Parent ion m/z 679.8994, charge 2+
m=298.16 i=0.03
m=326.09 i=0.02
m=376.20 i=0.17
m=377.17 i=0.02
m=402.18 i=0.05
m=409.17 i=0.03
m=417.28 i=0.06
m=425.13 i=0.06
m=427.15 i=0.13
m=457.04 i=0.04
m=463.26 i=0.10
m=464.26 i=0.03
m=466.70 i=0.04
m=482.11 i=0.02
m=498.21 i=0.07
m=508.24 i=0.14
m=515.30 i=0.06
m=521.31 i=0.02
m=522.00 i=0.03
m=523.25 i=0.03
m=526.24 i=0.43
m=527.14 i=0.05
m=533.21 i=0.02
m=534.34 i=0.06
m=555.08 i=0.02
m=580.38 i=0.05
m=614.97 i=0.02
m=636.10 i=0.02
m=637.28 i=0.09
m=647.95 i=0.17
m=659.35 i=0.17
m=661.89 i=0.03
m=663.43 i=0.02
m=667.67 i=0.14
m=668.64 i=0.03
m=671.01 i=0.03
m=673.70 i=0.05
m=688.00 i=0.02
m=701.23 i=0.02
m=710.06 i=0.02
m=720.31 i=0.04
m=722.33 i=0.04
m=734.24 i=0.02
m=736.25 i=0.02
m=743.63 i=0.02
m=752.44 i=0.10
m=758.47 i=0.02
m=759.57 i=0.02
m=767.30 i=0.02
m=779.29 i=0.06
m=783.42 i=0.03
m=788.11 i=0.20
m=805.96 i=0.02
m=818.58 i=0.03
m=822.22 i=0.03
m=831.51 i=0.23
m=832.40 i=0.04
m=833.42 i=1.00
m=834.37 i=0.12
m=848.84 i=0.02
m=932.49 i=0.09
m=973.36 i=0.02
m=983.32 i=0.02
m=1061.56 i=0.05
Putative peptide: TPVEVPVGGFK[TMT6plex]
Conf.: 0.99
Modifications: a TMT 6/10/11-plex tag on K11
Formula: C61[13C]4H104N13[15N]O17
Monoisotopic mass: 1357.7808 Da
Share of listed intensity explained: 54%
Bonds covered: 7 of 10
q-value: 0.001
Source protein: Plectin (PLEC, Q15149)
Position in protein: 3374-3384
Organism: Homo sapiens
Stretches of unproven order: T1-V3, P6-V7
Peak annotations:
298.16 → b3
376.20 → y1
377.17 → y1 isotope
409.17 → b4-H2O
427.15 → b4
466.70 → y7++
498.21 → a5
508.24 → b5-H2O
523.25 → y2
526.24 → b5
527.14 → b5 isotope
580.38 → y3
637.28 → y4
722.33 → b7
779.29 → b8
833.42 → y6
834.37 → y6 isotope
932.49 → y7
1061.56 → y8

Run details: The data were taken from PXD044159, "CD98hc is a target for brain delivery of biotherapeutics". The sample material stems from Homo sapiens. Digest: trypsin. Instrument and fragmentation method: Orbitrap Fusion, CID. Fragment m/z values are accurate only to about 0.5.